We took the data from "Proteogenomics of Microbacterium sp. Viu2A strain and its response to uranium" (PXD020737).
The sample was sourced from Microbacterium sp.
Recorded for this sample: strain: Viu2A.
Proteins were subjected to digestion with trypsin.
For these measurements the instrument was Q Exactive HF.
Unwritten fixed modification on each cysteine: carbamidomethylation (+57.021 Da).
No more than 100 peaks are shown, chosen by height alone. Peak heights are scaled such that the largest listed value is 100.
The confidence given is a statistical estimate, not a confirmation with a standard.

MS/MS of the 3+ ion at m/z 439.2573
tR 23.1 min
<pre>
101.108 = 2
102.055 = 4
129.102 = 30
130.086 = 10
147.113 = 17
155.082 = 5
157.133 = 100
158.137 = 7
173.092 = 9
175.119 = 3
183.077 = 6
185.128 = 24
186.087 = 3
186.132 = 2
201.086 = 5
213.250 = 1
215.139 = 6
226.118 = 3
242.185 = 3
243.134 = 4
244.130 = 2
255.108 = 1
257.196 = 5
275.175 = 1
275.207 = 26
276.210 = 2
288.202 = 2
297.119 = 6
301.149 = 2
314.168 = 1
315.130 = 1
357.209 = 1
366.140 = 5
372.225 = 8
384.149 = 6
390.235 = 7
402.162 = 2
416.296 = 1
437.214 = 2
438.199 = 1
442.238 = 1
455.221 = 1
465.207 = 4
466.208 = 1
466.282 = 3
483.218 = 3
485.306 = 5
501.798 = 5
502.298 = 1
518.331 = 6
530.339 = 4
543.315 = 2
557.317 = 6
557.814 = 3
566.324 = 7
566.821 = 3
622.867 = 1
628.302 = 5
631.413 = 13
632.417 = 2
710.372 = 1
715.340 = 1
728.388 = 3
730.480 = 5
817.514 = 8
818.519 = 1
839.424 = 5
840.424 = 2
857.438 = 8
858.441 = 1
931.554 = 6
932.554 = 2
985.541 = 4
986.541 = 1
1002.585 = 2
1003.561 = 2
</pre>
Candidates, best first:
1. ALEANSVLKDKK: 0.99
Modifications: none
Error: -0.5 ppm
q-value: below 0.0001
Measured neutral mass: 1314.750 Da
Labelled peaks:
- 147.113: y1
- 275.207: y2
- 390.235: y3
- 518.331: y4
- 631.413: y5
- 730.480: y6
- 817.514: y7
- 931.554: y8
- 466.282: y8 2+
- 1002.585: y9
- 501.798: y9 2+
- 566.324: y10 2+
- 622.867: y11 2+
- 185.128: b2
- 314.168: b3
- 129.102: y1-H2O
- 130.086: y1-NH3
- 257.196: y2-H2O
- 372.225: y3-H2O
- 557.317: y10-H2O 2+
- 157.133: a2
- 173.092: EA-CO internal
- 183.077: EA-H2O internal
- 186.087: AN internal
- 201.086: EA internal
- 215.139: LE-CO internal
- 242.185: LK internal
- 243.134: LE internal
- 244.130: KD internal
- 297.119: EAN-H2O internal
- 301.149: NSV internal
- 315.130: EAN internal
- 402.162: EANS internal
- 485.306: LKDK internal
- 101.108: K immonium
- 102.055: E immonium
- 158.137: a2 M+1
- 186.132: b2 M+1
- 276.210: y2 M+1
- 502.298: y9 2+ M+1
- 557.814: y10-H2O 2+ M+1
- 566.821: y10 2+ M+1
- 632.417: y5 M+1
- 818.519: y7 M+1
- 932.554: y8 M+1
Apparently also in the isolation window: GRLDADSANKLR (3+, m/z 439.24): y1 175.119, y2 288.202, y3 416.296, b4 442.238, y4 530.339, b6 628.302, b7 715.340